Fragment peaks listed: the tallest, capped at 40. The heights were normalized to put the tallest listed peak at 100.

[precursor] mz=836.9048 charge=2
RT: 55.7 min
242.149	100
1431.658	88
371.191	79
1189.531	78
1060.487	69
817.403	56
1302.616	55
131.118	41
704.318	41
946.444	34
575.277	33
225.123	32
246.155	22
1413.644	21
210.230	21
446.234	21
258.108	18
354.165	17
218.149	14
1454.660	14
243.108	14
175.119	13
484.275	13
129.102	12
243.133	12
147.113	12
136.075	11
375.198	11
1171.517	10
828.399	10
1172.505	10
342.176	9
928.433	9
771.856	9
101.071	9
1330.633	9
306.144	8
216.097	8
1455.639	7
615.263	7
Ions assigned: y1 = 175.119, y2 = 246.155, y3 = 375.198, y4 = 446.234, y5 = 575.277, y6 = 704.318, y7 = 817.403, y8 = 946.444, y9 = 1060.487, y10 = 1189.531, y11 = 1302.616, y12 = 1431.658, b2 = 242.149, b3 = 371.191, b4 = 484.275, y8-H2O = 928.433, y10-H2O = 1171.517, y10-NH3 = 1172.505, y12-H2O = 1413.644, b2-NH3 = 225.123, b3-NH3 = 354.165, internal-EL = 243.133, internal-QE = 258.108, imm Q = 101.071
Candidates, best first:
1. LQELENELEEAEAR | confident
Modifications: none
Formula: C69H113N19O29
Calculated mass: 1671.7952 Da
Mass error: -0.1 ppm
Intensity explained: 80%
Bond coverage: 12 of 13
Protein: Tropomyosin-like (LOC116303629, A0A6P8IPS3)

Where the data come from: The sample under study is from Actinia fragacea. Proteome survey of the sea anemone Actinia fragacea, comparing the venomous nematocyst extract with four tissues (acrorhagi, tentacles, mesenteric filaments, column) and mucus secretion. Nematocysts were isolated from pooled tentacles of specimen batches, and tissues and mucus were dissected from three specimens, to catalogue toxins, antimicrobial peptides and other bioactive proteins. The digest was prepared with trypsin. These spectra were measured on Q Exactive HF.